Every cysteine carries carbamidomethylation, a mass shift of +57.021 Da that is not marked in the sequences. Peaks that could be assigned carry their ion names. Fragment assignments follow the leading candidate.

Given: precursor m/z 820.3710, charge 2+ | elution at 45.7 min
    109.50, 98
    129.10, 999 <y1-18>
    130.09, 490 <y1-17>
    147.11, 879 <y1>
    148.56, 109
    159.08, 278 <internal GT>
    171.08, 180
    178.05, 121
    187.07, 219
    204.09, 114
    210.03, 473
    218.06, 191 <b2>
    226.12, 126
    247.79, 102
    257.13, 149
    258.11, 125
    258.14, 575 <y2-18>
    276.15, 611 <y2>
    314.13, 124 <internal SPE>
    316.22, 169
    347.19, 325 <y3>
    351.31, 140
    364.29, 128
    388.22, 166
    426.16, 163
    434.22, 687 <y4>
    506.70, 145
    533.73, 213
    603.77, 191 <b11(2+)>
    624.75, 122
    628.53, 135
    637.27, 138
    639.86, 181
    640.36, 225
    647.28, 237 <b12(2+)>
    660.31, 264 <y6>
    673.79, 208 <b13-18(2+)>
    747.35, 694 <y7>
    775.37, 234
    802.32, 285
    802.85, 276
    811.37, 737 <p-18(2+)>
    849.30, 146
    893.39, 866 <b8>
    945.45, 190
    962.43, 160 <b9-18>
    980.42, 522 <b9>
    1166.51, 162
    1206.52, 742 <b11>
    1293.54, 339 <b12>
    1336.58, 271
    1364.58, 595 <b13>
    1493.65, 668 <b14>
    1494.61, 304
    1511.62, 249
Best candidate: GCGTVRFDSPESAEK (99%)
Elemental formula: C67H106N20O26S | Calculated monoisotopic mass: 1638.7308 Da | Precursor error: -2.0 ppm | Explained intensity: 66% | Bond coverage: 7 of 14 | Protein match: Myelin expression factor 2 (MYEF2, Q9P2K5) | Protein positions: 563-577 | Taxon: Homo sapiens | Order taken from the database: G1-C2, G3-D8, P10-E11

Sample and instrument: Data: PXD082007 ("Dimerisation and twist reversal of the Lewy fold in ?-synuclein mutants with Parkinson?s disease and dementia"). Organism: Homo sapiens. Sarkosyl-insoluble pellets dissolved in hexafluoroisopropanol, dried, reduced/alkylated in urea, digested with Lys-C then trypsin, desalted on C18/Poros R3 stage tips; label-free LC-MS/MS on Q Exactive Plus Orbitrap. Enzyme used for proteolysis: trypsin. The spectra were recorded with HCD fragmentation.